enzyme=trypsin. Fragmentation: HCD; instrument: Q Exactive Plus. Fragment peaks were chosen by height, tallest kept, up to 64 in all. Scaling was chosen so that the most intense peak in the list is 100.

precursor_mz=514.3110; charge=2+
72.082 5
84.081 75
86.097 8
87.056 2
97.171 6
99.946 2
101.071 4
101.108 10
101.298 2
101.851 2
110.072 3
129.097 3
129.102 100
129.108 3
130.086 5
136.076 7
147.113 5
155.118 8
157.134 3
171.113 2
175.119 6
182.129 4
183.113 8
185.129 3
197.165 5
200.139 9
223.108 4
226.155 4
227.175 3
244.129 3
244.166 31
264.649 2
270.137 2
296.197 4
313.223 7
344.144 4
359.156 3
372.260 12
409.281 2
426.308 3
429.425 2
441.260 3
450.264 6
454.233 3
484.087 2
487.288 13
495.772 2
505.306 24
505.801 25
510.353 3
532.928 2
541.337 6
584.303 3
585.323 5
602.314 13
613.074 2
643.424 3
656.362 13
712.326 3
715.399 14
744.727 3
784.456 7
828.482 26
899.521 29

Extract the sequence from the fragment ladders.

Precursor m/z = 514.3110, charge = 2+, neutral mass = 1026.607 Da.

y series from the C-terminal end, starting value H2O + H+ (19.018):
y1 147.113: +128.095 = K
y2 244.166: +97.053 = P
y3 372.260: +128.094 = K
y4 487.288: +115.028 = D
y5 602.314: +115.026 = D
y6 715.399: +113.085 = L/I
y7 828.482: +113.083 = L/I
y8 899.521: +71.039 = A
Between the last y ion and the whole peptide (MH+): 128.09 = K

Reading from the N-terminal end, the b series starts at a proton (1.007):
b2 200.139: +199.132 = a gap that may be A + K (this step gives no order)
b3 313.223: +113.084 = L/I
b4 426.308: +113.085 = L/I
b5 541.337: +115.029 = D
b6 656.362: +115.025 = D
b7 784.456: +128.094 = K
Gap from the last b ion to MH+ - H2O: 225.15 = a gap that may be K + P (this step gives no order)

The matched peptide reads KALIDDKPK and has a calculated mass of 1026.607 Da. These steps cannot tell L from I.

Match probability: 0.99
Peak labels: 84.081 -> immonium K-NH3, 86.097 -> immonium L/I, 101.108 -> a1, 129.102 -> y1-H2O, 130.086 -> y1-NH3, 147.113 -> y1, 157.134 -> int AL-CO, 182.129 -> b2-H2O, 183.113 -> b2-NH3, 185.129 -> int AL, 200.139 -> b2, 226.155 -> y2-H2O, 227.175 -> int LI, 244.129 -> int DK, 244.166 -> y2, 296.197 -> b3-NH3, 313.223 -> b3, 344.144 -> int IDD, 359.156 -> int DDK, 372.260 -> y3, 409.281 -> b4-NH3, 426.308 -> b4, 441.260 -> b8++, 450.264 -> y8++, 487.288 -> y4, 505.306 -> precursor-H2O++, 505.801 -> precursor-NH3++, 541.337 -> b5, 584.303 -> y5-H2O, 602.314 -> y5, 656.362 -> b6, 715.399 -> y6, 784.456 -> b7, 828.482 -> y7, 899.521 -> y8